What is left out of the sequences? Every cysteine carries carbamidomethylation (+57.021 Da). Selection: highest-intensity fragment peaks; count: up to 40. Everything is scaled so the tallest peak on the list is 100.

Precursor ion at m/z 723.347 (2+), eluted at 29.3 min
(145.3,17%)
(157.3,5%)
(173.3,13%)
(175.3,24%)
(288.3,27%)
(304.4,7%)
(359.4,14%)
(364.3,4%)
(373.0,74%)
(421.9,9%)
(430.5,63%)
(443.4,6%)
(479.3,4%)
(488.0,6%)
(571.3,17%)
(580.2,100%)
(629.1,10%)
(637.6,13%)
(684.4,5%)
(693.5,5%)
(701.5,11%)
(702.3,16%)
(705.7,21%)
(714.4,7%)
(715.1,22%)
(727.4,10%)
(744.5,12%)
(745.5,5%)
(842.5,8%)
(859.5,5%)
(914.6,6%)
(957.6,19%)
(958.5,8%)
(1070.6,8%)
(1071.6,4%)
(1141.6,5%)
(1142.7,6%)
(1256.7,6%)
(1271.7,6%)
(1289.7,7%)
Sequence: TADALDDFHRER
Confidence: 0.99
Lower-ranked matches: none in contention
Mods: none; Protein: Acetyl-CoA carboxylase, putative (Tb08.10K10.720, Q57YR7); Position in protein: 1878-1889; Protein's organism: Trypanosoma brucei; Precursor neutral mass: 1444.679 Da; Stretches of unproven order: T1-A2, F8-R10
What each peak is: 145.3 a2, 157.3 y1-H2O, 173.3 b2, 175.3 y1, 288.3 b3, 304.4 y2, 359.4 b4, 430.5 y6++, 443.4 y3-NH3, 488.0 y7++, 580.2 y9++, 637.6 y10++, 684.4 b7-H2O, 714.4 prec-H2O++, 727.4 y5-NH3, 744.5 y5, 745.5 y5 isotope, 842.5 y6-NH3, 859.5 y6, 957.6 y7-NH3, 958.5 y7-NH3 isotope, 1070.6 y8-NH3, 1071.6 y8-NH3 isotope, 1141.6 y9-NH3, 1142.7 b10, 1256.7 y10-NH3, 1271.7 b11

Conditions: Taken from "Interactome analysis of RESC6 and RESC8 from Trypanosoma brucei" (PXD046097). In terms of species, the sample is from Trypanosoma brucei. Digested with trypsin. Fragmentation: HCD; instrument: Orbitrap Fusion Lumos. The fragment scans are low resolution (about ±0.5 m/z).